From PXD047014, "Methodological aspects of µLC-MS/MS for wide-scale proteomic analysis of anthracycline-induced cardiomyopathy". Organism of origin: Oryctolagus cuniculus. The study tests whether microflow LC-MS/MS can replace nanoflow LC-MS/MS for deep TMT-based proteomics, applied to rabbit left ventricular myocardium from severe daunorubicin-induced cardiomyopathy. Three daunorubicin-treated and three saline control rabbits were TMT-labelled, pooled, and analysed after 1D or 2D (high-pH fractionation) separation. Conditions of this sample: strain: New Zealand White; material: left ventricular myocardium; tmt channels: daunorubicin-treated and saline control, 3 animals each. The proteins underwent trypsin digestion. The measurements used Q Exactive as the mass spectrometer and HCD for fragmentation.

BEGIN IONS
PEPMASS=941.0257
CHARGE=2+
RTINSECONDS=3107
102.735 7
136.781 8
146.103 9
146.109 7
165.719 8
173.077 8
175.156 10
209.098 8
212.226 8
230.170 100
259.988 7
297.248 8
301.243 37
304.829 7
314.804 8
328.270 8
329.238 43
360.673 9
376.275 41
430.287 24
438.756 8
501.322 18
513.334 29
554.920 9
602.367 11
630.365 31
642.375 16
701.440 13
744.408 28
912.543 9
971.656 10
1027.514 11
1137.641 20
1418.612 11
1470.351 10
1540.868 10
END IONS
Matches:
  [+229.1629]-VTAENPEGVIEHK[+229.1629] (99%)
Mods: a TMT 6/10/11-plex tag on the N-terminus and a TMT 6/10/11-plex tag on K13
Chemical formula: C77[13C]8H139N19[15N]2O26
Theoretical neutral mass: 1880.0409 Da
Error: -2.2 ppm
Bond coverage: 8 of 12
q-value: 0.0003
Neutral mass: 1880.037 Da
Order not fixed by the main ion series: P6-I10
Ions assigned: 230.17 [cleaved tag], 301.24 [a1], 329.24 [b1], 376.28 [y1], 430.29 [b2], 501.32 [b3], 513.33 [y2], 602.37 [a4], 630.37 [b4], 642.38 [y3], 744.41 [b5], 1137.64 [y8]